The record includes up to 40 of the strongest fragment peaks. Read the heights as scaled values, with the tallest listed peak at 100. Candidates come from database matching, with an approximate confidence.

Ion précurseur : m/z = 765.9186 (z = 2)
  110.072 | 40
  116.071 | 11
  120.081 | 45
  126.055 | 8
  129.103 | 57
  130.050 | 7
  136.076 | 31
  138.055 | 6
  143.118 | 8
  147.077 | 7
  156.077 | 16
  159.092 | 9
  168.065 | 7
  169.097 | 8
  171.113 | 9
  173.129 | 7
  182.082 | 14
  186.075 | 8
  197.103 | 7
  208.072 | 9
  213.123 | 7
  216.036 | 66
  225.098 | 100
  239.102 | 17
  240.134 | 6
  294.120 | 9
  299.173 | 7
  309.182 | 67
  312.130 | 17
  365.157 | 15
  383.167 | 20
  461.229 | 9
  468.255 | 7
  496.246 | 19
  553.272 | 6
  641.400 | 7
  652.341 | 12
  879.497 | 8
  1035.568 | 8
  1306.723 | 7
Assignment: SHSAIGVKTLGAGLGY
Assignment confidence: 99%
Modifications: none | Share of listed intensity explained: 50% | Cleavages seen: 8 of 15 | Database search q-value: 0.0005 | Species: Hermetia illucens | Order not shown by the fragments: S1-H2, K8-L14
Identified fragments: 110.07 imm H | 136.08 imm Y | 143.12 internal-IG-CO | 171.11 internal-IG | 182.08 y1 | 197.10 a2 | 225.10 b2 | 239.10 y2 | 294.12 b3-H2O | 299.17 internal-LGAG | 312.13 b3 | 365.16 b4-H2O | 383.17 b4 | 468.26 a5 | 496.25 b5 | 553.27 b6 | 652.34 b7 | 879.50 y9 | 1035.57 y11 | 1306.72 y14

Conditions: The biological source of the sample is Hermetia illucens. Sample conditions: material: whole larvae; time: fifth-instar larvae, 24 h after challenge; treatment: untreated control; extract: 8 M urea lysate, ultrafiltration filtrate (peptides). Keep in mind that nobody digested this sample with a protease before measuring it. Data were collected with HCD fragmentation on Q Exactive HF-X.